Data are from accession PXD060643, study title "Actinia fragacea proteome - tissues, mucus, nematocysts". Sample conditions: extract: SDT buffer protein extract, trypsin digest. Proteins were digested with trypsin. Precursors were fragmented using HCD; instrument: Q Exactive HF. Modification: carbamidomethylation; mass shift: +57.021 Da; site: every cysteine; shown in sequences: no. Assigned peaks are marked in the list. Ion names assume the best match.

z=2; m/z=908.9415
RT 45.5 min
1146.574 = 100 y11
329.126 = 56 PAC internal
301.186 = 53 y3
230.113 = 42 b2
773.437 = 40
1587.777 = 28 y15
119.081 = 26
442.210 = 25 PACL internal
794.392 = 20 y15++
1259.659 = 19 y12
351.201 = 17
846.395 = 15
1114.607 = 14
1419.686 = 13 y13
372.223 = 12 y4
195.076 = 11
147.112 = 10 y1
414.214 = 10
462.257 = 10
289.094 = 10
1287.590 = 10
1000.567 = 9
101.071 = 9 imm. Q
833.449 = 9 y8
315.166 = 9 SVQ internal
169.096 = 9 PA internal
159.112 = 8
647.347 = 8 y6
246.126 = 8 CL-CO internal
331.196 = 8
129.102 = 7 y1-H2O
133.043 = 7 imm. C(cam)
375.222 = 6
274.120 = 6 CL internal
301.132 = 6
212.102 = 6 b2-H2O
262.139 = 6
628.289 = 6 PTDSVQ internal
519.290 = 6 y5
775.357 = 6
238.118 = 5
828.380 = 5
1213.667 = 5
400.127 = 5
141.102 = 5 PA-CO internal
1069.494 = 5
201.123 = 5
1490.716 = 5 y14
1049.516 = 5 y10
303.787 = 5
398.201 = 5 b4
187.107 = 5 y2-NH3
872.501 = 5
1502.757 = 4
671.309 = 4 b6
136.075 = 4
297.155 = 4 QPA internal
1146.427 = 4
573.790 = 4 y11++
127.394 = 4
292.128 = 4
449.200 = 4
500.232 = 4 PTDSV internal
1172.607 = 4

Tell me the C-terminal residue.
K, that is, lysine.

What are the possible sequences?
TQPACLPTDSVQFAPGK (very strong, 99%)

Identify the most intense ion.
The annotation at m/z 1146.574 is y11, which stands for the last 11 residues (PTDSVQFAPGK), charge 1+.

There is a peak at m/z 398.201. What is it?
The signal at m/z 398.201 is annotated b4: the first 4 residues (TQPA), charge 1+.

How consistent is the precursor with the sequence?
Taking 908.9485 as the calculated m/z, the error equals -7.7 ppm.

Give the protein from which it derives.
Chymotrypsin-like elastase family member 2A (LOC116287656, A0A6P8HBZ9, Actinia tenebrosa), residues 335 to 351.